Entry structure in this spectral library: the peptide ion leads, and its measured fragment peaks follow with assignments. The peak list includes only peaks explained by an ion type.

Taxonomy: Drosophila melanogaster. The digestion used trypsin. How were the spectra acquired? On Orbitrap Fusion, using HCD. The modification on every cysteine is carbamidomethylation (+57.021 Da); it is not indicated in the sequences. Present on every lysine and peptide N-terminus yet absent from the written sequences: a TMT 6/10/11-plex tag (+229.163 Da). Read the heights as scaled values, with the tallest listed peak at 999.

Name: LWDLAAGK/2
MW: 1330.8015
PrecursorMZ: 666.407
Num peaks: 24
159.0912 65 W immonium
230.1694 999 intact tag
300.1543 18 int DLA
302.1128 60 int WD
315.2582 285 a1
343.2536 572 b1
376.2745 141 y1
415.1964 31 int WDL
433.2962 229 y2
486.2350 19 int WDLA
501.3385 50 a2
504.3337 219 y3
529.3333 76 b2
575.3705 256 y4
644.3597 654 b3
688.4532 301 y5
729.4473 56 a4
757.4424 168 b4
800.4854 33 a5
803.4801 190 y6
828.4810 228 b5
899.5185 112 b6
956.5408 50 b7
989.5583 227 y7
Estimated probability: 99%

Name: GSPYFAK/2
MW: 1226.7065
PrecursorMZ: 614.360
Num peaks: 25
120.0805 112 F immonium
136.0753 100 Y immonium
230.1693 999 intact tag
233.1277 140 int PY-CO
259.1958 85 a1
261.1227 148 int PY
287.1904 283 b1
346.2281 395 a2
356.2132 34 b2-H2O
374.2231 527 b2
376.2749 425 y1
408.1905 83 int PYF
447.3122 359 y2
479.2267 57 int PYFA
594.3808 358 y3
605.3521 68 parent-H2O(2+)
606.3442 245 a4
634.3392 324 b4
753.4114 264 a5
757.4429 94 y4
781.4073 421 b5
824.4480 58 a6
852.4438 170 b6
854.4958 534 y5
941.5276 134 y6
Estimated probability: 99%

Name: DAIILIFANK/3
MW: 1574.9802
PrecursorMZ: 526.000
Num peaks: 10
120.0807 943 F immonium
230.1696 404 intact tag
376.2755 311 y1
416.2343 245 b2
490.3179 437 y2
529.3177 896 b3
561.3544 428 y3
642.4014 999 b4
708.4246 299 y4
755.4853 563 b5
Estimated probability: 99%

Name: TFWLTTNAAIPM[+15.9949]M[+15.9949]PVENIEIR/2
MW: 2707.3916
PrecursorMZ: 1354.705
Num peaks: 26
158.0925 138 y1-NH3
175.1188 476 y1
230.1695 757 intact tag
288.2031 451 y2
303.2231 121 a1
331.2177 617 b1
357.1775 113 int ENI
450.2925 275 a2
478.2865 999 b2
636.3723 517 a3
644.3730 330 y5
664.3664 996 b3
749.4552 192 a4
777.4493 734 b4
850.5052 103 a5
878.4974 285 b5
961.5365 108 b6-H2O
969.5308 621 y8
979.5479 224 b6
1065.5953 130 a7
1066.5975 139 a7 isotope
1093.5883 239 b7
1164.6230 510 b8
1296.6610 149 y11-CH4SO
1348.7437 198 b10
1349.7450 323 b10 isotope
Estimated probability: 99%

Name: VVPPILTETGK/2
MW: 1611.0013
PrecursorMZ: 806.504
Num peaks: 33
169.1333 25 int VP-CO
183.1490 80 int PI-CO
195.1127 35 int PP
197.1280 23 int VP
211.1436 87 int PI
230.1693 671 intact tag
301.2426 387 a1
308.1963 110 int PPI
324.2277 26 int PIL
329.2377 999 b1
376.2749 175 y1
400.3113 197 a2
407.2649 40 int VPPI
421.2802 111 int PPIL
428.3067 745 b2
433.2966 164 y2
522.3287 60 int PPILT
534.3444 221 y3
544.3317 48 y8(2+)
583.8535 29 y9-H2O(2+)
592.8574 382 y9(2+)
651.3703 36 int PPILTE
663.3860 149 y4
707.4979 24 a5
735.4961 33 b5
764.4346 262 y5
877.5176 257 y6
990.6079 63 y7
1069.6407 28 y8-H2O
1087.6555 299 y8
1166.6953 49 y9-H2O
1184.7078 799 y9
1283.7765 103 y10
Estimated probability: 99%